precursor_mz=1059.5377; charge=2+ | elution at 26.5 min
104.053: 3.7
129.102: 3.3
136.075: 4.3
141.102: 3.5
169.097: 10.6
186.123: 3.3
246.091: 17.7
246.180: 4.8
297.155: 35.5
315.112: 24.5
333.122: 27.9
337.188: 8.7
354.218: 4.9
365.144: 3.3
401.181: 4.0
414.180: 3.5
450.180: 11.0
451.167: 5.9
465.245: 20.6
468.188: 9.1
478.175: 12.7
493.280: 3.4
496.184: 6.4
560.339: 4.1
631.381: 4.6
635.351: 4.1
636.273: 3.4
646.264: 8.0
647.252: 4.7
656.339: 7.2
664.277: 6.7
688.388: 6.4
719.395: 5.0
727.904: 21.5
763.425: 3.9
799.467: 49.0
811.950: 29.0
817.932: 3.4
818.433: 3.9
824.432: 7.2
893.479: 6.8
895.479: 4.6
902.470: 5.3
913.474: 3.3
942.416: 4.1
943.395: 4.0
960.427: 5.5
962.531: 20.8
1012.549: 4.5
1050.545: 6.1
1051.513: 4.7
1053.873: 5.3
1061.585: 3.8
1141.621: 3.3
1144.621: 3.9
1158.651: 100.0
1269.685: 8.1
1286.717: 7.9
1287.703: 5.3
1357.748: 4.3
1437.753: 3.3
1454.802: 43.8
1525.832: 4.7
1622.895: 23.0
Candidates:
#1 MNSYPAPAQPVYPAANTVVK [99%]
Modifications: none
Share of listed intensity explained: 85%
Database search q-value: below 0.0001
Species: Akkermansia muciniphila
Observed mass: 2117.061 Da
Order not fixed by the main ion series: M1-N2, P10-V11, P13-A14, N16-V18, V19-K20
Peak identities:
1158.65	y11
799.47	y8
1454.80	y14
297.16	PAQ internal
811.95	y16(2+)
333.12	b3
315.11	b3-H2O
1622.90	y16
727.90	y14(2+)
962.53	y9
465.25	PAPAQ internal
246.09	b2
478.18	b4-H2O
169.10	PA internal
468.19	a4
337.19	PAPA internal
1269.69	y12-NH3
646.26	b6-H2O
1286.72	y12
656.34	PAQPVY internal
893.48	y17(2+)
664.28	b6
496.18	b4
960.43	b9
719.40	y14-NH3(2+)
246.18	y2
647.25	b6-NH3
1525.83	y15
631.38	y6
1357.75	y13
136.08	imm Y
942.42	b9-H2O
635.35	y12-NH3(2+)
560.34	y5
943.40	b9-NH3
763.43	y15(2+)
104.05	imm M
141.10	PA-CO internal
493.28	PAQPV internal
129.10	y1-H2O
1141.62	y11-NH3
365.14	NSY internal

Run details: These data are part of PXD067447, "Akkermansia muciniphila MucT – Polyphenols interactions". Taxonomy: Akkermansia muciniphila ATCC BAA-835. Protein cleavage by trypsin. Mass spectrometer: Orbitrap Exploris 480. Fragmentation method: HCD.